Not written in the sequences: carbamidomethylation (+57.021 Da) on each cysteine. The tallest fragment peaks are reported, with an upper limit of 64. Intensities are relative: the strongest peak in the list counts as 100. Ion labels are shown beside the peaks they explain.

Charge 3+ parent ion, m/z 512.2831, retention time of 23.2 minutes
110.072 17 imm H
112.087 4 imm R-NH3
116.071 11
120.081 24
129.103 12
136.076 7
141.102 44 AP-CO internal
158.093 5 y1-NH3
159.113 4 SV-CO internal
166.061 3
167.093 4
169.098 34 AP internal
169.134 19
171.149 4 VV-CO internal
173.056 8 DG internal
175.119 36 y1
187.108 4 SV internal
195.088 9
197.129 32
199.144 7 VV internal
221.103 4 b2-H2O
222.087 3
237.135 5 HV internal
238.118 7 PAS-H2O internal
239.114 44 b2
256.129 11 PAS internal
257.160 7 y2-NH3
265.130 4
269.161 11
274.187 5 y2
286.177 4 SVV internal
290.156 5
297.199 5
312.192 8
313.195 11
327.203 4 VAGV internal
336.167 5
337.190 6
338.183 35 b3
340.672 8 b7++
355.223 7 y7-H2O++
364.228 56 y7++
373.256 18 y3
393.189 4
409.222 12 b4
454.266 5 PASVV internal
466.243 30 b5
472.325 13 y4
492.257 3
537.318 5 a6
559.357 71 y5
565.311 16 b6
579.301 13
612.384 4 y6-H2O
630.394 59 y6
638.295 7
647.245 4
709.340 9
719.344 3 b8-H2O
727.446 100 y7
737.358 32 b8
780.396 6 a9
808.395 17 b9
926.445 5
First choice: THVAGVDGAPASVVVR
ID confidence: almost certain
Runners-up: -
Molecular formula: C66H111N21O21
Theoretical neutral mass: 1533.8263 Da
Precursor error: +0.7 ppm
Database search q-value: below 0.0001
Protein match: Collagen alpha-1(VII) chain (Col7a1, Q63870)
Residues: 756-771
Residues whose order the peaks leave open: T1-H2

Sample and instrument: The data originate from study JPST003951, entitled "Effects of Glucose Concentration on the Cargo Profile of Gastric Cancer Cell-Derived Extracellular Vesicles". The sample comes from Mus musculus. Conditions of this sample: strain: GAN-KP gastric cancer cells; material: extracellular vesicles from conditioned medium. enzyme=trypsin. The instrument used was Q Exactive.